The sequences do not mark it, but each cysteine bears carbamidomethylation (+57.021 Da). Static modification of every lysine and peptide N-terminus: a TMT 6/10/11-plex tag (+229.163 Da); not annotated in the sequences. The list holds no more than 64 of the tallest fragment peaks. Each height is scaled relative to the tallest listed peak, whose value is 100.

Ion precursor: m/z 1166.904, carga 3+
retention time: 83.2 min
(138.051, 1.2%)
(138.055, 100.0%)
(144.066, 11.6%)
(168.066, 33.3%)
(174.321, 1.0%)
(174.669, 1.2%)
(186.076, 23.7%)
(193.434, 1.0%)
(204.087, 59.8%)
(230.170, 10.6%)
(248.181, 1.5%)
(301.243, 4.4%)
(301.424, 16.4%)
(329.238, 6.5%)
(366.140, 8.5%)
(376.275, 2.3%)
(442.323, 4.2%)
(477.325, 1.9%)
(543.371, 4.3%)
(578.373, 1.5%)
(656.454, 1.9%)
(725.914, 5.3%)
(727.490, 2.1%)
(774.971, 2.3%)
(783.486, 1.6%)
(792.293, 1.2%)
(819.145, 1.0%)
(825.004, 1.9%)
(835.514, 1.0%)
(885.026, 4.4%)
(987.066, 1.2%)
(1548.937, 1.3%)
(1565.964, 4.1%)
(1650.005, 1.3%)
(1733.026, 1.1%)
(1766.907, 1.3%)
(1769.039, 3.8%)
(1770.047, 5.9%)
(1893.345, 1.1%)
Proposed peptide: VLTLANFTTK with an N-glycan of about 1931 Da, composition not settled, taking the precursor as the M+2 isotope peak (prob. 0.90)
Fragment matches:
  138.055 HexNAc fragment
  204.087 HexNAc
  168.066 HexNAc-2H2O
  186.076 HexNAc-H2O
  144.066 HexNAc fragment
  230.170 whole tag
  366.140 HexHexNAc
  329.238 b1+
  1770.047 Y1+ 13C
  301.243 a1+
  885.026 Y1++
  543.371 b3+
  442.323 b2+
  1565.964 Y0+
  1769.039 Y1+
  376.275 y1+
  727.490 b5+
  656.454 b4+
  477.325 y2+
  783.486 Y0++
  578.373 y3+

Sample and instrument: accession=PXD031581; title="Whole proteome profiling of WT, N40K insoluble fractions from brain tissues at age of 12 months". Species sampled: Mus musculus. Experimental condition: run type: fraction series; material: hippocampus; time: 12 months of age; extract: RIPA-insoluble fraction (8 M urea, 2% SDS); tmt mix: wild type and N40K transgenic; fraction: 34. Enzyme: trypsin. The spectra come from Q Exactive HF, and fragmentation was by HCD.